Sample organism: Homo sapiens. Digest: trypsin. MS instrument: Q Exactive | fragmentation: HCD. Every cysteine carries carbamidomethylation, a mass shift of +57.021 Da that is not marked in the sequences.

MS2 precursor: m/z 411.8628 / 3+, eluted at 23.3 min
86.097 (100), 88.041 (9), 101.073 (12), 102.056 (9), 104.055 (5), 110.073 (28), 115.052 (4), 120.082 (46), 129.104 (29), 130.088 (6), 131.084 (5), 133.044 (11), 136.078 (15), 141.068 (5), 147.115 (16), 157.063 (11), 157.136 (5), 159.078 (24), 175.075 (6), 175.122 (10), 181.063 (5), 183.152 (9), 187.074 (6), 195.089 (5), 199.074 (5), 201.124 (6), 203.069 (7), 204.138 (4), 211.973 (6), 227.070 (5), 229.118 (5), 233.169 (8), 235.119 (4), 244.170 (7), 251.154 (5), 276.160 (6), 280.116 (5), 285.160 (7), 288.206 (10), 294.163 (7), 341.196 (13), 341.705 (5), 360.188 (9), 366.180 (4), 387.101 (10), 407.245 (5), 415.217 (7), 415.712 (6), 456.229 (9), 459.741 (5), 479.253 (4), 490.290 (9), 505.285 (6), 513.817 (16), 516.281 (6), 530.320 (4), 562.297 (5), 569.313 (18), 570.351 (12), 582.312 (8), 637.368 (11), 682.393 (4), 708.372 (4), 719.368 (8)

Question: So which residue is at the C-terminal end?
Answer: Lysine (K)

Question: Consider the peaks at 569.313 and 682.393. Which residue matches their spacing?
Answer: The difference is 113.080, which corresponds to leucine or isoleucine (L/I), residue mass 113.084.

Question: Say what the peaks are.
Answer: 147.115 (y1); 204.138 (y2); 341.196 (y3); 456.229 (y4); 569.313 (y5); 285.160 (y5^2); 682.393 (y6); 341.705 (y6^2); 129.104 (y1-18); 130.088 (y1-17); 276.160 (y5-18^2); 227.070 (b2-18); 387.101 (b3-18); 102.056 (a1); 195.089 (internal-HG); 86.097 (imm L/I); 88.041 (imm D); 110.073 (imm H); 120.082 (imm F); 133.044 (imm C(cam))

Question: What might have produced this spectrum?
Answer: EDCFILDHGK
P(correct): 99%

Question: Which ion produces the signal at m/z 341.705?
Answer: Assignment for m/z 341.705: y6^2, i.e. the last 6 residues (ILDHGK), charge 2+.

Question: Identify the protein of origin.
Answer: Gelsolin (GSN, P06396), residues 329 to 338; it is shared, with other genes numbering 1.